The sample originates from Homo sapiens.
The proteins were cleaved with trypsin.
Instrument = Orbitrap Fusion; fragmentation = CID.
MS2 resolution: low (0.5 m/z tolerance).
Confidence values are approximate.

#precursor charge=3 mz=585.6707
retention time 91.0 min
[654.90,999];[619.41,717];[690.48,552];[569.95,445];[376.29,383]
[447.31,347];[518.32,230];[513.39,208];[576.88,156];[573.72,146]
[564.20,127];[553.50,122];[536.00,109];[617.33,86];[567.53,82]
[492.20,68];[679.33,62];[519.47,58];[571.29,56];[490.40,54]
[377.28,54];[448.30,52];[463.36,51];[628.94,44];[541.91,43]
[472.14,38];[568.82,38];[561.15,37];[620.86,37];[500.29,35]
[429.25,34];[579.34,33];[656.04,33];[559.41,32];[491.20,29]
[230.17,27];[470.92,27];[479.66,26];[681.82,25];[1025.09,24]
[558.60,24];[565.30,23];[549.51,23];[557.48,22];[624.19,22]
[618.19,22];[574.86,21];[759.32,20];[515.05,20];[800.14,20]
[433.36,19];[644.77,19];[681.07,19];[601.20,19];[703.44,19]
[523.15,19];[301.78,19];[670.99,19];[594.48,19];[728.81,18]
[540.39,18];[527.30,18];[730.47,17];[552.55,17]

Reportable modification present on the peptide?
Yes; a TMT 6/10/11-plex tag on the N-terminus and a TMT 6/10/11-plex tag on K12.

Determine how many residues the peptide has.
It contains 12 residues.

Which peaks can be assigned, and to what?
376.29 [y1+] | 377.28 [y1+ isotope] | 429.25 [y2-H2O+] | 447.31 [y2+] | 448.30 [y2+ isotope] | 513.39 [b7++] | 518.32 [y3+] | 519.47 [y3+ isotope] | 569.95 [b8++] | 617.33 [y4+] | 618.19 [y4+ isotope] | 619.41 [b9++] | 654.90 [b10++] | 690.48 [b11++] | 730.47 [y5+]

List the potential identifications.
[TMT6plex]-YSSTEEVLVAAK[TMT6plex]
Confidence in the match: 99%
Other possibilities: none close

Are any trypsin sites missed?
No.

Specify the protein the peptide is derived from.
Integrin alpha-1 (ITGA1, P56199), residues 227 to 238.